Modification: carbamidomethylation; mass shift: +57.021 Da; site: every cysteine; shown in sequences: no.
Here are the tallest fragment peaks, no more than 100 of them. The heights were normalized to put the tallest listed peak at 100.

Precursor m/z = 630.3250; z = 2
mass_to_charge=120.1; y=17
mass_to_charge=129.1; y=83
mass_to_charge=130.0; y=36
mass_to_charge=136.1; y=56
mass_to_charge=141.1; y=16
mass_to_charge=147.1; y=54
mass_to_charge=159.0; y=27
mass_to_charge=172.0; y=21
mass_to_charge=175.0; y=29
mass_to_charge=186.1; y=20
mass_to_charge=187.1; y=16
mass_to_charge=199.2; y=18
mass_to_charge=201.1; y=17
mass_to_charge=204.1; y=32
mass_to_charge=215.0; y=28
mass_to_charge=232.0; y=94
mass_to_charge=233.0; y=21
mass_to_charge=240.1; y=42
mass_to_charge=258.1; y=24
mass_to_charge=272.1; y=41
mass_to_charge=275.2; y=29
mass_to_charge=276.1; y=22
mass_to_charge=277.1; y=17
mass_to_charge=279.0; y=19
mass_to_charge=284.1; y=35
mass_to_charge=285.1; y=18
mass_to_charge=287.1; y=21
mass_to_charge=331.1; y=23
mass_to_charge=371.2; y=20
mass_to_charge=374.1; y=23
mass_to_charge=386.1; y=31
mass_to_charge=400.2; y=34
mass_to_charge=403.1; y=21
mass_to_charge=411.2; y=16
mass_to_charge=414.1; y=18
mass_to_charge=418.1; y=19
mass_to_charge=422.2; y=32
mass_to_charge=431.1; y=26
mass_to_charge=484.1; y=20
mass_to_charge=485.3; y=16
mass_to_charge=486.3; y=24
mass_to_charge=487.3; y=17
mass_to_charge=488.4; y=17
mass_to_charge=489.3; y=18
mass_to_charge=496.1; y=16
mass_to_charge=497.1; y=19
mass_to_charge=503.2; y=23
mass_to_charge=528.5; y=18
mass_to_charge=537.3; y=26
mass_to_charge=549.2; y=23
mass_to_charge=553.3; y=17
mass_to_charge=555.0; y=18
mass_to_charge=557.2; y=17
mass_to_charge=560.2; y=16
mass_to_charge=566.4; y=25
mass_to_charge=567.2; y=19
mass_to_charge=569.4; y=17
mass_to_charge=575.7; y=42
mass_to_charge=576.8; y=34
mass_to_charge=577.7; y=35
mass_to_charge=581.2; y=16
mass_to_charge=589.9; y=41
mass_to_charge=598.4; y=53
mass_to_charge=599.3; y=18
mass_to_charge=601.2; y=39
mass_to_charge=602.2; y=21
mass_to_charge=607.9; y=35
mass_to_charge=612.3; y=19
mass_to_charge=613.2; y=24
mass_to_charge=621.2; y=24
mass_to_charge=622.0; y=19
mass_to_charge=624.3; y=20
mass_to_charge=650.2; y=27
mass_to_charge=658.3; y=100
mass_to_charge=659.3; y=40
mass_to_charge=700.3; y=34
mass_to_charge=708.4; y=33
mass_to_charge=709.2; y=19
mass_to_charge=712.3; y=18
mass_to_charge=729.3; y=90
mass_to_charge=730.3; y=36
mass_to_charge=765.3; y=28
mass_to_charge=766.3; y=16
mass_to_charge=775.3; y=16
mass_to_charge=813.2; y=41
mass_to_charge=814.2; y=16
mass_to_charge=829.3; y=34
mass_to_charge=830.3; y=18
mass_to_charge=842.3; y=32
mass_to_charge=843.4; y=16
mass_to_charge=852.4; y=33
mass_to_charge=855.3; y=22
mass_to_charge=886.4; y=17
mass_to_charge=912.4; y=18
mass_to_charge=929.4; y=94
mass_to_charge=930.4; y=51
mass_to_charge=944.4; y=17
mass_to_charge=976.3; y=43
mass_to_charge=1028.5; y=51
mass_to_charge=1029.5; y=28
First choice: ACVSLAGPTQAGK
Confidence: confident, 99%
PTMs: only the fixed ones | Elemental formula: C52H90N16O18S | Error: +1.2 ppm | Bond coverage: 10 of 12 | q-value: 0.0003 | Order taken from the database: A1-C2, P8-T9
Assignments: 658.3 = y7, 929.4 = y10, 232.0 = b2, 729.3 = y8, 129.1 = y1-H2O, 147.1 = y1, 1028.5 = y11, 930.4 = y10 isotope, 601.2 = y6, 730.3 = y8 isotope, 204.1 = y2, 842.3 = y9, 275.2 = y3, 1029.5 = y11 isotope, 621.2 = precursor-H2O++, 503.2 = a5, 331.1 = b3, 403.1 = y4, 186.1 = y2-H2O, 418.1 = b4, 712.3 = y8-NH3, 912.4 = y10-NH3, 843.4 = y9 isotope

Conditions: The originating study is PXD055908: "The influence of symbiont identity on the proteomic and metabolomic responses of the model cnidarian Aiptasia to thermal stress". The sample was obtained from Exaiptasia diaphana. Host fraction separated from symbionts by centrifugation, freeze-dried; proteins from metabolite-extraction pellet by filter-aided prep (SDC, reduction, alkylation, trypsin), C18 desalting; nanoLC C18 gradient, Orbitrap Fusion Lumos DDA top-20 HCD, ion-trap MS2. Recorded for this sample: material: host tissue fraction (symbionts removed). Proteins were proteolysed with trypsin. These are HCD spectra acquired on Orbitrap Fusion Lumos. MS2 resolution: low (0.5 m/z tolerance).